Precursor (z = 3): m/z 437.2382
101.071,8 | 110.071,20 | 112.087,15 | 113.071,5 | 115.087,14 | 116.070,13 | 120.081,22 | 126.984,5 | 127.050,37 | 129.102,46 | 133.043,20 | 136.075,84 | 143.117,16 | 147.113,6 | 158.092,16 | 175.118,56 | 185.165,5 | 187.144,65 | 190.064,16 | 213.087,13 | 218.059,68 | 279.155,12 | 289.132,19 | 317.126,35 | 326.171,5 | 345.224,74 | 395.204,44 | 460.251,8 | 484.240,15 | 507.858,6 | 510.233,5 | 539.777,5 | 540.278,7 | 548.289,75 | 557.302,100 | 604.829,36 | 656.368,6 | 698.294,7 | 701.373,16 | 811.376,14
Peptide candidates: {"TLKRLGMDGYR": 0.99}
Modified residues: none
Formula: C56H96N18O16S
Calculated monoisotopic mass: 1308.6972 Da
Precursor error: -3.4 ppm
Explained intensity: 42%
Cleavages seen: 8 of 10
Protein: Lysozyme C (LYZ, P61626)
Position in protein: 29-39
Neutral mass: 1308.693 Da
Order not shown by the fragments: G6-M7, G9-Y10
Annotated peaks: [(175.12, "y1"), (395.20, "y3"), (510.23, "y4"), (698.29, "y6"), (811.38, "y7"), (484.24, "y8²⁺"), (548.29, "y9²⁺"), (604.83, "y10²⁺"), (158.09, "y1-NH3"), (539.78, "y9-NH3²⁺"), (187.14, "a2"), (112.09, "imm(R-NH3)"), (136.08, "imm(Y)")]

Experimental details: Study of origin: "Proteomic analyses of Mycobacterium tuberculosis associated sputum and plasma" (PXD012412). The study covers Mycobacterium tuberculosis and Homo sapiens. Recorded for this sample: extract: FASP tryptic digest. The protein sample was treated with trypsin for digestion. The mass spectrometer used was Q Exactive, with HCD as the fragmentation method.